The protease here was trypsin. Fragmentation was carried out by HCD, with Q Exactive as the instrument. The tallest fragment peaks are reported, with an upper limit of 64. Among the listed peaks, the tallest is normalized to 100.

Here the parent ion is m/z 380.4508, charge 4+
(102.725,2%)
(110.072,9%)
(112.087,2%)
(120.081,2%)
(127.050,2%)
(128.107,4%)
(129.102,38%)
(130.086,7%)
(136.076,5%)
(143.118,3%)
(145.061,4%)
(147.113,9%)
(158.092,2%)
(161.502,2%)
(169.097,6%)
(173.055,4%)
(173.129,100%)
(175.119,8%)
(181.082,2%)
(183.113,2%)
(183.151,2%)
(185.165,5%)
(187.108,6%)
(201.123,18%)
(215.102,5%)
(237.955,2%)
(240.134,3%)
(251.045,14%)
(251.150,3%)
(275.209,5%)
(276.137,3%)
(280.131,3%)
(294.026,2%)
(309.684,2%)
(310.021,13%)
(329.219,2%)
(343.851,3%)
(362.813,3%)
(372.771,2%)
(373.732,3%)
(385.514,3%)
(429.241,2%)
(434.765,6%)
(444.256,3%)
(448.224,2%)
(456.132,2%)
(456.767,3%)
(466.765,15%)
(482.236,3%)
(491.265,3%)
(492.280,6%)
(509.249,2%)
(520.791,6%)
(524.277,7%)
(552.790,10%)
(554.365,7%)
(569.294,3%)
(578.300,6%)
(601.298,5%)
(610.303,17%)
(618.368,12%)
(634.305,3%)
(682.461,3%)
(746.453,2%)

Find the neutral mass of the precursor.
It comes to 1517.774 Da, via (m/z − 1.00728) × 4.

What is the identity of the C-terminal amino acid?
Lysine, symbol K.

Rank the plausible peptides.
SLVDGN(deam)GEKPVM(ox)KK
ID confidence: 98%
Next best: none found

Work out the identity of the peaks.
y1-H2O (129.102), y1-NH3 (130.086), int. DG-CO (145.061), y1 (147.113), int. DG (173.055), a2 (173.129), b2-H2O (183.113), int. VD-CO (187.108), b2 (201.123), int. VD (215.102), y2 (275.209), int. M(ox)K (276.137), y5++ (309.684), y6++ (373.732), y8-CH4SO++ (434.765), y8++ (466.765), y9-CH4SO++ (492.280), y10-CH4SO++ (520.791), y9++ (524.277), y10++ (552.790), y5-CH4SO (554.365), y11-CH4SO++ (578.300), y11-H2O++ (601.298), y11++ (610.303), y5 (618.368), y6-CH4SO (682.461), y6 (746.453)

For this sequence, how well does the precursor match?
That is an error of -1.2 ppm, since the calculated m/z is 380.4513.

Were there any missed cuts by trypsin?
Missed after K13; count 1.